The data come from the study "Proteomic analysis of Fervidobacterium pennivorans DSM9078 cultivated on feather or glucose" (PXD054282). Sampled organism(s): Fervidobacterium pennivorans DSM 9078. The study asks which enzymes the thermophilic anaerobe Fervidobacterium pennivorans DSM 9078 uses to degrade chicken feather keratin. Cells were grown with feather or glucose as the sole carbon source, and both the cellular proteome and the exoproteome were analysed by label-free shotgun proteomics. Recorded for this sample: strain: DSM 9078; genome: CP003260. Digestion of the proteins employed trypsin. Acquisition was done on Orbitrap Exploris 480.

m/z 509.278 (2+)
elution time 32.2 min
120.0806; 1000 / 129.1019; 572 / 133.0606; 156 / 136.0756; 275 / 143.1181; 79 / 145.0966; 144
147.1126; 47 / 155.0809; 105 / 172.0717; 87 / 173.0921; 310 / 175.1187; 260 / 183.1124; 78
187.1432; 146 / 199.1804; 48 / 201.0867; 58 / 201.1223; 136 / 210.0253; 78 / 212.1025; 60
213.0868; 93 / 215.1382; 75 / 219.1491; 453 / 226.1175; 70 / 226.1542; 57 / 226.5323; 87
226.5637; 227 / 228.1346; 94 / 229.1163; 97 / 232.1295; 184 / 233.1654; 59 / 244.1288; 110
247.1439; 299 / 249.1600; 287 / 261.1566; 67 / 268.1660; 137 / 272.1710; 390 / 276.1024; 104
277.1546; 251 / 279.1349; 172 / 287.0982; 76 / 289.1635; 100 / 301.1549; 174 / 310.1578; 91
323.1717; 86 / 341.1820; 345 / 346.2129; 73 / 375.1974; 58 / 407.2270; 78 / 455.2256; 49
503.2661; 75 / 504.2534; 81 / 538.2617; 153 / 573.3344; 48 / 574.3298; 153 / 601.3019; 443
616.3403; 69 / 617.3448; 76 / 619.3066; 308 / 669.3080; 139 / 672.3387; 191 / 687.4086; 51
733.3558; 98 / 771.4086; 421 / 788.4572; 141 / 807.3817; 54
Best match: FVVAPSAGNR
Reliability: 99%
PTMs: none | Monoisotopic mass: 1016.5403 Da | Protein: Permease component of ribose/xylose/arabinose/galactoside ABC-type transporters (Ferpe_1693, H9UE08) | Organism: Fervidobacterium pennivorans | Stretches of unproven order: F1-V2, S6-G8
Matched peaks:
* 120.0806 = Imm-F
* 219.1491 = a2
* 601.3019 = y6
* 771.4086 = y8
* 247.1439 = b2
* 175.1187 = y1
* 672.3387 = y7
* 301.1549 = y6 2+
* 268.1660 = internal VAP
* 289.1635 = y2
* 504.2534 = y5
* 346.2129 = b3